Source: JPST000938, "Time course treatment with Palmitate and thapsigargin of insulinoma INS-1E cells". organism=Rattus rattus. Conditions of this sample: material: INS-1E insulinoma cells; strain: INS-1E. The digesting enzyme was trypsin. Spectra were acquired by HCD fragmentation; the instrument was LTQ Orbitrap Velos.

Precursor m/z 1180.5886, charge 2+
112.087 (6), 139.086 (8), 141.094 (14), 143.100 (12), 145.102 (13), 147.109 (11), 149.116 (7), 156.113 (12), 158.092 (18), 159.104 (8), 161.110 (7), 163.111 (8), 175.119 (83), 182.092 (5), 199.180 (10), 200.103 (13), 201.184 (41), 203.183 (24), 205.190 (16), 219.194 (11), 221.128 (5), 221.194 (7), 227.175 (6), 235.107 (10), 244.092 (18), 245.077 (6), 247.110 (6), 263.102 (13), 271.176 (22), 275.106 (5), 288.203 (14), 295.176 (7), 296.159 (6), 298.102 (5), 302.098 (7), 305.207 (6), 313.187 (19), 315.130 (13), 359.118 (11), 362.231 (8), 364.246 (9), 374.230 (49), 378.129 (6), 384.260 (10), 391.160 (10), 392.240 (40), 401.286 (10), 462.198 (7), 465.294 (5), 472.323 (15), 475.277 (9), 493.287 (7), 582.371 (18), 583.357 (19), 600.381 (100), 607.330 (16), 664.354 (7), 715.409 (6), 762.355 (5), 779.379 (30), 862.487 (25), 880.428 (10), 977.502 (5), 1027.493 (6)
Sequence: (itraq8)-STNGDTFLGGEDFDQALLR (prob. 0.99)
Formula: C95[13C]7H158N27[15N]O36
Monoisotopic mass: 2359.1599 Da
Bonds covered: 14 of 18
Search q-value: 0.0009
Measured neutral mass: 2359.163 Da
Annotation: {"175.119": "y1", "288.203": "y2", "401.286": "y3", "472.323": "y4", "600.381": "y5", "715.409": "y6", "977.502": "y8", "392.240": "b1", "493.287": "b2", "607.330": "b3", "664.354": "b4", "779.379": "b5", "880.428": "b6", "1027.493": "b7", "158.092": "y1-NH3", "271.176": "y2-NH3", "384.260": "y3-NH3", "583.357": "y5-NH3", "475.277": "b2-H2O", "762.355": "b5-NH3", "364.246": "a1", "465.294": "a2", "199.180": "int. LL-CO", "200.103": "int. QA", "227.175": "int. LL", "235.107": "int. DF-CO", "244.092": "int. DQ", "245.077": "int. ED", "263.102": "int. DF", "302.098": "int. GED", "313.187": "int. QAL", "315.130": "int. DQA", "359.118": "int. GGED", "378.129": "int. DFD", "391.160": "int. FDQ", "462.198": "int. FDQA", "112.087": "imm(R-NH3)", "305.207": "tag ion"}